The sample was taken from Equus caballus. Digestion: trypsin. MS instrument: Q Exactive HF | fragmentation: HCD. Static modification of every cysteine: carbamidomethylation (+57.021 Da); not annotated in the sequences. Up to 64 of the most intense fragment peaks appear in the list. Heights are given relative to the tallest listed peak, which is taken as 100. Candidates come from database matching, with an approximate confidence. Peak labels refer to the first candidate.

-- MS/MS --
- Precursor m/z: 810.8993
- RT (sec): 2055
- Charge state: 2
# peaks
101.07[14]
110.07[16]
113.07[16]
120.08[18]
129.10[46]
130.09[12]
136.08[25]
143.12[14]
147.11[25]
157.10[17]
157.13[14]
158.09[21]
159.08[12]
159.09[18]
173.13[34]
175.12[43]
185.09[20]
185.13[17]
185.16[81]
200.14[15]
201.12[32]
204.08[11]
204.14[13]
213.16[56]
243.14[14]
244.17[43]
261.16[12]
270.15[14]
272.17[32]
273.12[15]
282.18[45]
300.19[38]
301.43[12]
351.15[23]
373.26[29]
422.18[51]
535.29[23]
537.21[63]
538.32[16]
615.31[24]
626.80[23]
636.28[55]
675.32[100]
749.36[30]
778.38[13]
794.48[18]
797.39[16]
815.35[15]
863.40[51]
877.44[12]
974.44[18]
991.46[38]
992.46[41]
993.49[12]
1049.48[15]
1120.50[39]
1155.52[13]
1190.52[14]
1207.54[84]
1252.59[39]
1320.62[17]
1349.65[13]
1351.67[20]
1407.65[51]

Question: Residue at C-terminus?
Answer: Lysine, written K.

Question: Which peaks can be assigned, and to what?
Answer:
y1 +K 147.11
y5 535.29
y7 +EN 778.38
y8 +V 877.44
y9 +D 992.46
y10 +Y 1155.52
y11 +P 1252.59
y11²⁺ 626.80
y12 +P 1349.65
y12²⁺ 675.32
b2 +AL 185.13
y1-H2O 129.10
y1-NH3 130.09
y2-H2O 200.14
y2-NH3 201.12
a2 157.13
a3 244.17
immonium Y 136.08

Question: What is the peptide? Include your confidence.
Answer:
#1 ALSPPYDVENPYGAK - 0.99
Probably co-isolated: LVSLSEQNLVDCSR, 2+, precursor 810.41. Ions: y1 175.12, b2 213.16, b3 300.19, y3 422.18, y4 537.21, y5 636.28, y6 749.36, y7 863.40, y8 991.46, y9 1120.50, y10 1207.54, y11 1320.62, y12 1407.65